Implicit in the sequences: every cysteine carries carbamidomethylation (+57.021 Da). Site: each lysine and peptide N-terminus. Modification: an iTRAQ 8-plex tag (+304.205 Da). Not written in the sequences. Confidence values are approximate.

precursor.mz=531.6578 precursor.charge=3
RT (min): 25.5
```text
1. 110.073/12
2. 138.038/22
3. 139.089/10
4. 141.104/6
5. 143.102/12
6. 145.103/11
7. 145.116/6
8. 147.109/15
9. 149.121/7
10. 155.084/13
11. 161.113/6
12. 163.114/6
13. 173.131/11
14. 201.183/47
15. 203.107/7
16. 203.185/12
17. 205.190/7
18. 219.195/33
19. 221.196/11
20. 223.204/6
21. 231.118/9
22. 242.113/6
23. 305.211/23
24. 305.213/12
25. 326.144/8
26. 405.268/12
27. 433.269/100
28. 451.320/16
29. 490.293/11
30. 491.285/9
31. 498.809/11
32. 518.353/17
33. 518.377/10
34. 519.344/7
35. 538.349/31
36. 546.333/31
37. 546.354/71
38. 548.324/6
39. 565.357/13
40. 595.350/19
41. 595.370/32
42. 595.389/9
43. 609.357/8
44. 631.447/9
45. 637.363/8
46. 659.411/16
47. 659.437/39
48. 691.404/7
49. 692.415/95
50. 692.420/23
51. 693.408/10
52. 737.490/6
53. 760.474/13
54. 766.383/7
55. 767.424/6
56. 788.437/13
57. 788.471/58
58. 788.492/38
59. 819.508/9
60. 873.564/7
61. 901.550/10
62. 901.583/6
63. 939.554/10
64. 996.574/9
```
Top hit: QLLEIPGSK, high
Modified residues: only the fixed ones
Formula: C58[13C]14H125N17[15N]2O20
Error: -15.2 ppm
Share of listed intensity explained: 32%
Bonds covered: 7 of 8
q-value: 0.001
Neutral mass: 1591.952 Da
Fragment annotation:
451.320,y1
538.349,y2
595.370,y3
692.420,y4
433.269,b1
546.354,b2
659.437,b3
518.353,a2
631.447,a3
242.113,internal-PGS
305.211,whole tag

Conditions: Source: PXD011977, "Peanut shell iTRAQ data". This one is from Arachis hypogaea. Sample details: run type: fraction series; material: shell; extract: high-pH reversed-phase peptide fraction; itraq channels: mixed treatment conditions. The digest was prepared with trypsin. Instrument | TripleTOF 5600.